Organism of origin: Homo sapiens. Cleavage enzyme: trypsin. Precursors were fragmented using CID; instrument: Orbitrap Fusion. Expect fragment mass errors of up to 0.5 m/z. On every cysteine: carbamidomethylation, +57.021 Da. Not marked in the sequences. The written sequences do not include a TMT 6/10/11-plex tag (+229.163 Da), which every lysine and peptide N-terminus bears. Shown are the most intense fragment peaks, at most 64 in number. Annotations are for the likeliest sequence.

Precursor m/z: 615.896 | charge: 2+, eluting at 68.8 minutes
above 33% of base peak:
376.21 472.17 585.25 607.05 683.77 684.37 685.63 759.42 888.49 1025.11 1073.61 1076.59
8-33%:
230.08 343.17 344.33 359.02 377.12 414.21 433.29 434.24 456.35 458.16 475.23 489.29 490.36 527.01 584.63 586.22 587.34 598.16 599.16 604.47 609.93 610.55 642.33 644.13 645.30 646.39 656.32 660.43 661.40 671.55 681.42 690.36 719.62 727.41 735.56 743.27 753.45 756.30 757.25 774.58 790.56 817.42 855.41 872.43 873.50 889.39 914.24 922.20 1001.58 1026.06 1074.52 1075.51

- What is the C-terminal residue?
  K, that is, lysine.

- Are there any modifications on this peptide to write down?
  No.

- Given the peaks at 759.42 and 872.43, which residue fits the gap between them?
  Subtraction gives 113.01, which matches the residue mass of leucine or isoleucine (L/I) (113.08).

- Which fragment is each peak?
  y1 at 376.21, y2 at 475.23, y4 at 646.39, y5 at 759.42, y6 at 872.43, b1 at 359.02, b2 at 472.17, b3 at 585.25, b4 at 642.33, b5 at 756.30, b6 at 855.41, precursor-H2O++ at 607.05, y1 iso1 at 377.12, b3 iso1 at 586.22

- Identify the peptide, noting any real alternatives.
  ELLGNVK, probability 0.95

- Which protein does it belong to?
  Ubiquitin carboxyl-terminal hydrolase 29 (USP29, Q9HBJ7), residues 349 to 355 (not unique: other genes encoding it, 1).

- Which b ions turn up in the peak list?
  b1, b2, b3, b4, b5 and b6.